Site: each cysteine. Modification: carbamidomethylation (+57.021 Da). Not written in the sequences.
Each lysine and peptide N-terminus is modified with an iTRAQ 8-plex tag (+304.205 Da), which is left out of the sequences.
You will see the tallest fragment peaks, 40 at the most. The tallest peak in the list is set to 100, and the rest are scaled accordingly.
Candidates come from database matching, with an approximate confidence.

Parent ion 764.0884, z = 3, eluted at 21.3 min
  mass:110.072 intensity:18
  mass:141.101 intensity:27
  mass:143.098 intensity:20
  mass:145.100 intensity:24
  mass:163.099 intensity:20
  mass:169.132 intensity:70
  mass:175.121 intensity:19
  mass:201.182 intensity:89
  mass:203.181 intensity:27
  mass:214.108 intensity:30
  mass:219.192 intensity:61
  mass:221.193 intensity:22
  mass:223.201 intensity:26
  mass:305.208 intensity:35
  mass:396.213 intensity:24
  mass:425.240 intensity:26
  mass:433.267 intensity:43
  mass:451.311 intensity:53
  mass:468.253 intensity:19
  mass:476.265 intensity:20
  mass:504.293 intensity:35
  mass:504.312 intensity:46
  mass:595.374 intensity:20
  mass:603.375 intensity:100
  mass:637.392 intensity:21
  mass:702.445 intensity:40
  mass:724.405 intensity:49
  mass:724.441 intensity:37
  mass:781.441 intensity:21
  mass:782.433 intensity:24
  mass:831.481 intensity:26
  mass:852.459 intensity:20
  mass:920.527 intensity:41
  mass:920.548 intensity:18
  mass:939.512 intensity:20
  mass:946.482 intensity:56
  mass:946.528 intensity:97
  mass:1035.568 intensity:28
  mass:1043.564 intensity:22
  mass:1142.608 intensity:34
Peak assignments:
451.311 → y1 +K
637.392 → y3 +GE
724.405 → y4 +S
920.527 → y6 +PV
1035.568 → y7 +D
433.267 → b1 +Q
504.312 → b2 +A
603.375 → b3 +V
702.445 → b4 +V
831.481 → b5 +E
946.528 → b6 +D
1043.564 → b7 +P
425.240 → int. DPVI
Interpretation: QAVVEDPVIDPVSGEK - 99%
Calculated monoisotopic mass: 2289.2678 Da
Share of listed intensity explained: 41%
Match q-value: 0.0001
Protein's organism: Arachis hypogaea
Neutral mass: 2289.243 Da
Stretches of unproven order: V8-I9, P11-V12, G14-E15

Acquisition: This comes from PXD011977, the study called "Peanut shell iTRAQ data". Source species: Arachis hypogaea. Sample conditions: run type: fraction series; material: shell; extract: high-pH reversed-phase peptide fraction; itraq channels: mixed treatment conditions. Protease for the digest: trypsin. The mass spectrometer was TripleTOF 5600.